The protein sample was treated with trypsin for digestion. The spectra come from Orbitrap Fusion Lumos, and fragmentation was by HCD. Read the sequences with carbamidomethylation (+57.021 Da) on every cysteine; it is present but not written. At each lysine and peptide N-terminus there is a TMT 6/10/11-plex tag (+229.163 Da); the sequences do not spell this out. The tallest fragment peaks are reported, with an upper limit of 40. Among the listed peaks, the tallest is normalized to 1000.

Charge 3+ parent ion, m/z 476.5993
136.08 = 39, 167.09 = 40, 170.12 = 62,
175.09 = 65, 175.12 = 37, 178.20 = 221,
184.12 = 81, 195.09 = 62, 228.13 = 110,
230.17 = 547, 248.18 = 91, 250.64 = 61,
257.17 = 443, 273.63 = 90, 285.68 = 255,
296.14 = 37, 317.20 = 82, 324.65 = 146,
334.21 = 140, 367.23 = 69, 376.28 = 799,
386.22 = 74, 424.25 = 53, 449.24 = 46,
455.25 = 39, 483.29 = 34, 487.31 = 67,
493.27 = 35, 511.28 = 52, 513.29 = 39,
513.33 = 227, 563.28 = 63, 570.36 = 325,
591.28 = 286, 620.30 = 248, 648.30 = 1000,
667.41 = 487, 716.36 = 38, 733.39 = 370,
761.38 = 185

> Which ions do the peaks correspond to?
ion	m/z
y1	376.28
y2	513.33
y2^2+	257.17
y3	570.36
y3^2+	285.68
y4	667.41
y4^2+	334.21
b1	317.20
b3	591.28
b4	648.30
b5	761.38
a2	449.24
a3	563.28
a4	620.30
a5	733.39
int GH-28	167.09
int GH	195.09
whole tag	230.17

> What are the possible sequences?
SCNGLPGHK, probability 99%

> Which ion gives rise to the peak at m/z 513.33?
For m/z 513.33, the assignment is y2: the last 2 residues (HK), charge 1+.

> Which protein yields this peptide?
ATP-binding cassette sub-family C member 6 (Abcc6, Q9R1S7), residues 265 to 273.